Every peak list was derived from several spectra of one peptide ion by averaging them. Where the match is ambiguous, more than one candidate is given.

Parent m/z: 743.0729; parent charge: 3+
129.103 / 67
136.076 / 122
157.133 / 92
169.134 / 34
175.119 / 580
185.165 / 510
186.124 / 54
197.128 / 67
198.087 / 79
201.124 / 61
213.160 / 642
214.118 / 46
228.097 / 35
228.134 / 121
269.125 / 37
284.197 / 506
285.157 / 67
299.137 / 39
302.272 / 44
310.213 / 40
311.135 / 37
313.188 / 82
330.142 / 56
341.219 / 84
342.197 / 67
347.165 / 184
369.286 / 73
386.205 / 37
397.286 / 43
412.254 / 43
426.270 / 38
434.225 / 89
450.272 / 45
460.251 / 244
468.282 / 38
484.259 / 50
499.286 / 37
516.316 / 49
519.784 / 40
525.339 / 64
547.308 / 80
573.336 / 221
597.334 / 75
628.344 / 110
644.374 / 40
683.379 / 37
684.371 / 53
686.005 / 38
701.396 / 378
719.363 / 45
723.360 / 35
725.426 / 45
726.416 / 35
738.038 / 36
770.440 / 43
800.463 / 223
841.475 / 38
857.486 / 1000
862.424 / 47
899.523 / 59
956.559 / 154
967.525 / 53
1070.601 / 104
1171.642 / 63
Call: VLALQSSAAGSATNVGVQILD[Carbamidomethyl]R, probability 99%
Modified residues: carbamidomethylation on D21
Molecular formula: C94H163N29O33
From protein: Type-1 fimbrial protein, A chain (fimA, P04128)
Protein positions: 108-129
Organism: Escherichia coli
Order taken from the database: V1-L2, L4-Q5, S6-A8, G10-A12
Fragment ions:
mz,ion
175.119,y1
185.165,a2
186.124,internal-NV-CO
213.160,b2
214.118,internal-NV
228.134,internal-VQ
284.197,b3
285.157,internal-GVQ
313.188,internal-ALQ
330.142,y2-NH3
341.219,internal-VQI
342.197,y5-H2O++
347.165,y2
386.205,internal-ATNV
426.270,internal-LALQ
460.251,y3
525.339,b5
573.336,y4
683.379,y5-H2O
684.371,y5-NH3
701.396,y5
770.440,b8
800.463,y6
841.475,b9
857.486,y7
956.559,y8
967.525,b11-H2O
1070.601,y9
1171.642,y10

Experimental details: Sample from Escherichia coli. Acquired with HCD fragmentation.